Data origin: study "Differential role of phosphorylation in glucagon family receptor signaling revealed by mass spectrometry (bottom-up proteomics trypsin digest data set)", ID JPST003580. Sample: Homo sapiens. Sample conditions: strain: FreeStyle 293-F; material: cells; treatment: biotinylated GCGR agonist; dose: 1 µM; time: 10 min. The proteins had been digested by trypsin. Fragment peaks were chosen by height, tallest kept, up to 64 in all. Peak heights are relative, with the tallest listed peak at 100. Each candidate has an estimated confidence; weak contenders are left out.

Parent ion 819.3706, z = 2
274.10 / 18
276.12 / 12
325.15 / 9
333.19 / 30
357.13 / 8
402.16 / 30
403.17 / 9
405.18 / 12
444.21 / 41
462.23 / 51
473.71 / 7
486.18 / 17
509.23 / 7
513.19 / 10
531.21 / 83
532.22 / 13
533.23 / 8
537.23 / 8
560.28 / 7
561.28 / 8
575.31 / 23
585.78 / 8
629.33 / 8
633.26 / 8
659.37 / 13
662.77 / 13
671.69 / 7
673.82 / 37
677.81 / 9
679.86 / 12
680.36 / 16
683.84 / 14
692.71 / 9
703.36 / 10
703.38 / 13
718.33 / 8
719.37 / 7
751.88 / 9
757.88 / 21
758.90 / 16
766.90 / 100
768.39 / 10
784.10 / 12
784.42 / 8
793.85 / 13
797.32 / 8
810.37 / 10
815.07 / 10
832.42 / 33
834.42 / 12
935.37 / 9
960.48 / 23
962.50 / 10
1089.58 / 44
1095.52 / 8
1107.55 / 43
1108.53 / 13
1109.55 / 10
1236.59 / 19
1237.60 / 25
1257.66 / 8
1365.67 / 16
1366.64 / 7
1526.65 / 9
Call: (+57.02)-SEQEFQEQLESAR [70%]
Neutral mass: 1636.727 Da
Ions assigned:
b2: 274.10
y3: 333.19
b3: 402.16
internal QEF: 405.18
y4: 462.23
b4-H2O: 513.19
b4: 531.21
internal QEFQ: 533.23
y5: 575.31
y11-H2O²⁺: 673.82
y6: 703.38
parent-H2O²⁺: 810.37
y7: 832.42
b7: 935.37
y8: 960.48
y9: 1107.55
y10: 1236.59
y10 isotope: 1237.60